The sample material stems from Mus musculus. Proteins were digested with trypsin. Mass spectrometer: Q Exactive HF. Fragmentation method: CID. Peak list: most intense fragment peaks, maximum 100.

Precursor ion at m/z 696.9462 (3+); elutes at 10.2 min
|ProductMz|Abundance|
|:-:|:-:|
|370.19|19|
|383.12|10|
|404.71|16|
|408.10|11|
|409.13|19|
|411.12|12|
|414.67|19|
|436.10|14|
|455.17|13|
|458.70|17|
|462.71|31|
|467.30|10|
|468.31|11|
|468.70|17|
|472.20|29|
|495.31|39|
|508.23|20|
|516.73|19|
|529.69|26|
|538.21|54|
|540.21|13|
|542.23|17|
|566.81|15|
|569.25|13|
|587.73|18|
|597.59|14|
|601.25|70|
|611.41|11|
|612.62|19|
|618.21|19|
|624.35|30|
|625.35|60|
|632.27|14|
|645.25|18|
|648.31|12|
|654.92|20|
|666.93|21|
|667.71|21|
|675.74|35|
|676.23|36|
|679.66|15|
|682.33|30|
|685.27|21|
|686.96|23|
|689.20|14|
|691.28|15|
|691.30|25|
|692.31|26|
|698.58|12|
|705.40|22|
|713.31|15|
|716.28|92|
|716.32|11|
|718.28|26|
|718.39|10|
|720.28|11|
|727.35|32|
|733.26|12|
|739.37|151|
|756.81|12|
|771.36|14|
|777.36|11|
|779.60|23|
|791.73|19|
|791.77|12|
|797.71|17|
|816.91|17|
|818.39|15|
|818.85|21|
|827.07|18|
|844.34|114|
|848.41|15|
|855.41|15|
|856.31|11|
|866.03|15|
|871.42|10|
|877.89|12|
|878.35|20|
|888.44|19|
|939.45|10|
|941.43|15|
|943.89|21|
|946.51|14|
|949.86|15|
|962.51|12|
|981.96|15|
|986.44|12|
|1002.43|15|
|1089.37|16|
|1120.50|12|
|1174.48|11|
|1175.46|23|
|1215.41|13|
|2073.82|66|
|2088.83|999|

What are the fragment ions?
ion	m/z
y3+ +HC(cam)R	472.20
y4+ +E	601.25
y5+ +D	716.28
y6+ +Q	844.34
y8++ +C(cam)A	538.21
y10++ +C(cam)D	675.74
y11++ +D	733.26
b5+	495.31
b6+ +E	624.35
b7+ +D	739.37
b7++	370.19
b10+ +C(cam)DC(cam)	1174.48
b10++	587.73
y3-NH3+	455.17
y8-NH3++	529.69
a5+	467.30
precursor-NH3+++	691.28
precursor+	2088.83
internal C(cam)DC(cam)	436.10

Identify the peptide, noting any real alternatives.
RGPALEDC(cam)DC(cam)AQDEHC(cam)R [very strong, 99%]

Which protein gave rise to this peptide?
Growth arrest-specific protein 1 (Gas1, Q01721), residues 118 to 134.

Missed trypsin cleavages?
1 in total, after R1.

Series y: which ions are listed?
y3, y4, y5, y6, y8, y10 and y11.